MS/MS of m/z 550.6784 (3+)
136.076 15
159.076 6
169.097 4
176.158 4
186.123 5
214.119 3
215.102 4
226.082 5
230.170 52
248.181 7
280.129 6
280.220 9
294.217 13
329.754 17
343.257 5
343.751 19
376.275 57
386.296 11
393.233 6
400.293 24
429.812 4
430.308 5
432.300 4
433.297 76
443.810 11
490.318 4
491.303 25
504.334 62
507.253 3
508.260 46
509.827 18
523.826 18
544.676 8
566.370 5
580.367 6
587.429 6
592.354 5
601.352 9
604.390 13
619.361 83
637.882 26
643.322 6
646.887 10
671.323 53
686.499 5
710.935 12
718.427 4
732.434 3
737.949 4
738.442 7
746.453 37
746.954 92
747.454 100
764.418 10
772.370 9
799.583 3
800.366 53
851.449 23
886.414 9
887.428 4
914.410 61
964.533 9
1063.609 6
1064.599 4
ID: (+229.16)-K(+229.16)VLSC(+57.02)IDK(+229.16)
How sure: confident
Modifications: a TMT 6/10/11-plex tag on the N-terminus, a TMT 6/10/11-plex tag on K1, carbamidomethylation on C5 and a TMT 6/10/11-plex tag on K8
Chemical formula: C65[13C]12H135N14[15N]3O19S
Monoisotopic mass: 1649.0154 Da
Mass error: -1.3 ppm
Bonds covered: 7 of 7
Explained peaks:
376.275	y1
230.170	intact tag
637.882	b7 2+
491.303	y2
400.293	b3 2+
851.449	y5
343.751	b2 2+
523.826	b5 2+
294.217	b1 2+
604.390	y3
443.810	b4 2+
764.418	y4
964.533	y6
544.676	prec-H2O 3+
1063.609	y7
587.429	b1
580.367	b6 2+
686.499	b2
799.583	b3

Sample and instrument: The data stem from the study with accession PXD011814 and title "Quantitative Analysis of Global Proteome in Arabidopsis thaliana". Sample species: Arabidopsis thaliana. Sample details: material: seedling. The digest was prepared with trypsin. Instrument: Q Exactive, HCD.